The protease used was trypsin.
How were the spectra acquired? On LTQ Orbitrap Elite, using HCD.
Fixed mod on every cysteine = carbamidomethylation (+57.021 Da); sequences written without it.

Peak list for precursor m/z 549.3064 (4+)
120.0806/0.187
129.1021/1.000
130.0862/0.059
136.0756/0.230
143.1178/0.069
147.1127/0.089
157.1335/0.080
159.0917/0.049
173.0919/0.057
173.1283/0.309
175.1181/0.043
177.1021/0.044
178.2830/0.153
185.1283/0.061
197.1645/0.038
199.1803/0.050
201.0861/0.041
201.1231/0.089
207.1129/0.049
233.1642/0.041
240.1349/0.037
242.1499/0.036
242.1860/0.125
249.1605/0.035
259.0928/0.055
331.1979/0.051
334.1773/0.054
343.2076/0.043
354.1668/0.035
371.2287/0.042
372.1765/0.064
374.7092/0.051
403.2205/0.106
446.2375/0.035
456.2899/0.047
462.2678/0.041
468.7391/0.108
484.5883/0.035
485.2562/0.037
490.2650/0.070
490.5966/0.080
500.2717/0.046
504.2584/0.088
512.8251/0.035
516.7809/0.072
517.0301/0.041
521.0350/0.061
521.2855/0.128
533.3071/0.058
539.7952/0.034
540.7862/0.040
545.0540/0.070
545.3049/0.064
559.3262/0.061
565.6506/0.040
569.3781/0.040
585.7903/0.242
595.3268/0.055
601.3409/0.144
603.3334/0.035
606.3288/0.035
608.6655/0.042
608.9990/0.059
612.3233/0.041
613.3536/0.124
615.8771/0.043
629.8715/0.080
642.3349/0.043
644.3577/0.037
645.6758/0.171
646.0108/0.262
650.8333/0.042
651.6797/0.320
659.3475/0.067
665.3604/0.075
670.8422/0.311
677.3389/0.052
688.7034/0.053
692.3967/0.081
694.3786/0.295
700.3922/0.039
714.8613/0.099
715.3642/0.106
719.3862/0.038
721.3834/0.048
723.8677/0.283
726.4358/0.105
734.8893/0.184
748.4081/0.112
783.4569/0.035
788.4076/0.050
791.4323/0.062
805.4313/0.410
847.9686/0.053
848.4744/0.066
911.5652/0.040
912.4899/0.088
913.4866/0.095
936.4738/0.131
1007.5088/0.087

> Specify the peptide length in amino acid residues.
Number of residues: 19.

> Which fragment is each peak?
y1-H2O 129.10
y7 805.43
y17 3+ 651.68
y12 2+ 670.84
y18 3+ 694.38
y10 2+ 585.79
Imm-Y 136.08
Imm-F 120.08
y13 2+ 734.89
y5 601.34
y8 936.47
y18 4+ 13C 521.29
b2 242.19
b5 613.35
y6 748.41
y8 2+ 468.74
y7 2+ 403.22
b6 726.44
y1 147.11
y16 2+ 912.49
y9 2+ 504.26
y9 1007.51
y13 3+ 13C 490.60
b11 2+ 629.87
y13 3+ 490.27
precursor-NH3 4+ 545.05
y15 2+ 13C 848.47
int(EEL) 372.18
precursor-NH3 4+ 13C 545.30
y14 2+ 791.43
y18 4+ 521.04
y16 3+ 13C 609.00
y1-NH3 130.09
int(EE) 259.09
int(GIY) 334.18
y15 2+ 847.97
y6 2+ 374.71
y3 331.20
y7-NH3 788.41
b4 500.27
y11 2+ 642.33
b3 371.23
y16 3+ 608.67
int(KGIY) 462.27
y15 3+ 565.65
int(EEL-H2O) 354.17
b9 2+ 512.83

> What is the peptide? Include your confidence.
LKEELLKGIYAMGFNRPSK
Confidence in the match: 99%